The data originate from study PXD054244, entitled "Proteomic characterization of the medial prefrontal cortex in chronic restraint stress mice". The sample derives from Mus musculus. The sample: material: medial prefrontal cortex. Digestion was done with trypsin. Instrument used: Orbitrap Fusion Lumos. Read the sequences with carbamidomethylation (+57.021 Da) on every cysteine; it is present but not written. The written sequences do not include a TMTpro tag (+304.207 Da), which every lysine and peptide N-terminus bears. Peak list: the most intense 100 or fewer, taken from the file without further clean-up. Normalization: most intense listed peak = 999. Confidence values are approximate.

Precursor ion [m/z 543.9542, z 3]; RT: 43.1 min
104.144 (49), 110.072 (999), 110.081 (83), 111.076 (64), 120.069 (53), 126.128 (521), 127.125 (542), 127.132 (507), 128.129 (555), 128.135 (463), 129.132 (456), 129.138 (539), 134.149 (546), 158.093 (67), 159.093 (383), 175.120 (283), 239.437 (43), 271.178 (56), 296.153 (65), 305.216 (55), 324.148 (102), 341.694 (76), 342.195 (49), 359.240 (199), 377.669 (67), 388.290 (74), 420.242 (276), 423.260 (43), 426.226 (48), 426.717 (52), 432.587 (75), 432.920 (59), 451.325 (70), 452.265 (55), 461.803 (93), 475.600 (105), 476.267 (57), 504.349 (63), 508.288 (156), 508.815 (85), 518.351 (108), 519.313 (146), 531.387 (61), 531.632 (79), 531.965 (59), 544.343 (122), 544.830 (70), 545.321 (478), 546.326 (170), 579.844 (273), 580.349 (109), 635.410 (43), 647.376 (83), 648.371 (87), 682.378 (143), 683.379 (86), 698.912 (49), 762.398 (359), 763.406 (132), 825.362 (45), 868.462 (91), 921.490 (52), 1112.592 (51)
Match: DVAGDWHWALR - 0.99
Chemical formula: C69[13C]7H109N19[15N]2O19 | Bond coverage: 7 of 10 | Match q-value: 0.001 | Neutral mass: 1628.841 Da | Order not shown by the fragments: A3-G4, H7-W8, A9-L10
Identified fragments: 175.120 y_1, 359.240 y_3, 682.378 y_5, 341.694 y_5^2, 868.462 y_6, 420.242 b_1, 519.313 b_2, 647.376 b_4, 762.398 b_5, 158.093 y_1-17, 271.178 y_2-17, 426.226 y_6-17^2, 296.153 internal-WH-28, 324.148 internal-WH, 110.072 immonium H, 159.093 immonium W, 305.216 whole tag, 126.128 reporter ion, 127.125 reporter ion, 127.132 reporter ion, 128.129 reporter ion, 128.135 reporter ion, 129.132 reporter ion, 129.138 reporter ion, 134.149 reporter ion, 111.076 immonium H M+1, 342.195 y_5^2 M+1, 683.379 y_5 M+1, 763.406 b_5 M+1